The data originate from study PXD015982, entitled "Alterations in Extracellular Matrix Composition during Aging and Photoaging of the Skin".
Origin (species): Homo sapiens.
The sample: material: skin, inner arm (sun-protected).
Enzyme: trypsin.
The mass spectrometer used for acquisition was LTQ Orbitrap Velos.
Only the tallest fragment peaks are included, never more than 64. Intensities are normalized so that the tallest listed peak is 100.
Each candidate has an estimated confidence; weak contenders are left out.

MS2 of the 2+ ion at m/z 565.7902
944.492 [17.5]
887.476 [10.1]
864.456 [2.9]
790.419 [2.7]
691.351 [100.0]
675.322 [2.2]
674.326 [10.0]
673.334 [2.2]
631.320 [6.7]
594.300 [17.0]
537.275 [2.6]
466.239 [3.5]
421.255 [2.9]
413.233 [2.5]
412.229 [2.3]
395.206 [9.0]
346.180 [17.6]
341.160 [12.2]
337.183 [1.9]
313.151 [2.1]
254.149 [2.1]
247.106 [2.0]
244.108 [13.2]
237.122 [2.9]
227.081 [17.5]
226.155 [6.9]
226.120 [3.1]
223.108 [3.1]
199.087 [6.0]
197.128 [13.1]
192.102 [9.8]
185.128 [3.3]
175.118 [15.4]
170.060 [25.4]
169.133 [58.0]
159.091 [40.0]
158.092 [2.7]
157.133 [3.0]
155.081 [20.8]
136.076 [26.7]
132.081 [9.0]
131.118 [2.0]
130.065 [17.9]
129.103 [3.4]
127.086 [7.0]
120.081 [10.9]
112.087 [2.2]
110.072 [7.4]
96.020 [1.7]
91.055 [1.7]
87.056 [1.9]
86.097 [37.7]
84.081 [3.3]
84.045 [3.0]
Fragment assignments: 112.09: immonium R-NH3, 120.08: immonium F, 127.09: GP-CO internal, 155.08: GP internal, 158.09: y1-NH3+, 159.09: immonium W, 169.13: PV-CO internal, 175.12: y1+, 197.13: PV internal, 226.12: PGA internal, 244.11: b2+, 254.15: GPV internal, 313.15: PGAS internal, 341.16: b3+, 346.18: y7++, 466.24: y4+, 537.28: b5+, 594.30: b6+, 673.33: y7-H2O+, 674.33: y7-NH3+, 691.35: y7+, 790.42: y8+, 887.48: y9+, 944.49: y10+
Likeliest peptide: WGPVPGASGFR (0.99)
Modified residues: none | Calculated monoisotopic mass: 1129.5669 Da | Precursor error: -0.9 ppm | Matched intensity: 63% | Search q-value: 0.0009 | From protein: Collagen alpha-1(VII) chain (COL7A1, Q02388) | Species: Homo sapiens | Measured neutral mass: 1129.566 Da